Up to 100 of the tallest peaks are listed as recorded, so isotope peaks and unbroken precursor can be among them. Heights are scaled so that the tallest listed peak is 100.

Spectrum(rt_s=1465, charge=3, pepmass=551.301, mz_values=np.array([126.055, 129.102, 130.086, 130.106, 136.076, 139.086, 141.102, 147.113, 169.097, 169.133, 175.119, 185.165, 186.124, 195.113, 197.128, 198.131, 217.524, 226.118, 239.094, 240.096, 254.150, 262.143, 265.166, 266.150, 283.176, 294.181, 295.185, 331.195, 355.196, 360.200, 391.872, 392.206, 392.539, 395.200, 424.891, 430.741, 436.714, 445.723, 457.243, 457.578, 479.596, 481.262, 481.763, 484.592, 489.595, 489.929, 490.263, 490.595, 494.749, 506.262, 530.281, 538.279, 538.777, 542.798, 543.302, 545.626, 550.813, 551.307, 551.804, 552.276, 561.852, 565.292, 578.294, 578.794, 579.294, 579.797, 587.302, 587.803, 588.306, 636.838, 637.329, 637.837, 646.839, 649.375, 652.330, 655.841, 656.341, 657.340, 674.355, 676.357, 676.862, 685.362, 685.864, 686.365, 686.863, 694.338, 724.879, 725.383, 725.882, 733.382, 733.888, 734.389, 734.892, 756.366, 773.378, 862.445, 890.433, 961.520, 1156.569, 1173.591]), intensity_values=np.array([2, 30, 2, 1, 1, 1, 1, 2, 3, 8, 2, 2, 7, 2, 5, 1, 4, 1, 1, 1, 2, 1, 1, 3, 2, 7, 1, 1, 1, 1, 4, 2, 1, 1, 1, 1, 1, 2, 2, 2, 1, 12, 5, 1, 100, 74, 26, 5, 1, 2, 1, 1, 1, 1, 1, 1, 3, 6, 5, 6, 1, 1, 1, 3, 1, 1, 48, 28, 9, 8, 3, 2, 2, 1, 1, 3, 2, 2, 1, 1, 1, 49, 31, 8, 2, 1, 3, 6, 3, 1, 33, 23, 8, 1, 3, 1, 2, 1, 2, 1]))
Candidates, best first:
* GKPPVPN(deam)STVSARGQR	99%
Formula: C69H118N24O23
Monoisotopic mass: 1650.8802 Da
Bond coverage: 8 of 15
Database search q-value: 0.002
Protein's organism: Mus musculus
Residues whose order the peaks leave open: G1-K2, S8-R13, G14-Q15
Assignments: 175.119: y1, 360.200: y3, 961.520: y9, 481.262: y9(2+), 538.777: y10(2+), 1173.591: y11, 587.302: y11(2+), 636.838: y12(2+), 685.362: y13(2+), 457.243: y13(3+), 733.888: y14(2+), 489.595: y14(3+), 186.124: b2, 283.176: b3, 657.340: y6-NH3, 1156.569: y11-NH3, 578.294: y11-H2O(2+), 578.794: y11-NH3(2+), 676.357: y13-H2O(2+), 724.879: y14-H2O(2+), 725.383: y14-NH3(2+), 169.097: b2-NH3, 265.166: b3-H2O, 266.150: b3-NH3, 545.626: parent-NH3(3+), 169.133: internal PV-CO, 195.113: internal PP, 197.128: internal PV, 294.181: internal PPV, 506.262: internal PPVPN(deam), 198.131: internal PV+i, 295.185: internal PPV+i, 457.578: y13(3+)+i, 481.763: y9(2+)+i, 489.929: y14(3+)+i, 490.263: y14(3+)+2i, 490.595: y14(3+)+3i, 579.294: y11-NH3(2+)+i, 579.797: y11-NH3(2+)+2i, 587.803: y11(2+)+i, 588.306: y11(2+)+2i, 676.862: y13-H2O(2+)+i, 685.864: y13(2+)+i, 686.365: y13(2+)+2i, 686.863: y13(2+)+3i, 725.882: y14-NH3(2+)+i, 734.389: y14(2+)+i, 734.892: y14(2+)+2i

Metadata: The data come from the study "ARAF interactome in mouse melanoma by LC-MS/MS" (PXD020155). Sample species: Mus musculus. Sample conditions: strain: NRAS-mutated mouse melanoma cells; material: cultured melanoma cells; medium: HAM F-12 with 10% fetal bovine serum; extract: anti-ARAF immunoprecipitation, on-bead tryptic digest. Proteins were proteolysed with trypsin. The instrument in this experiment was Q Exactive HF-X; ions were fragmented by HCD.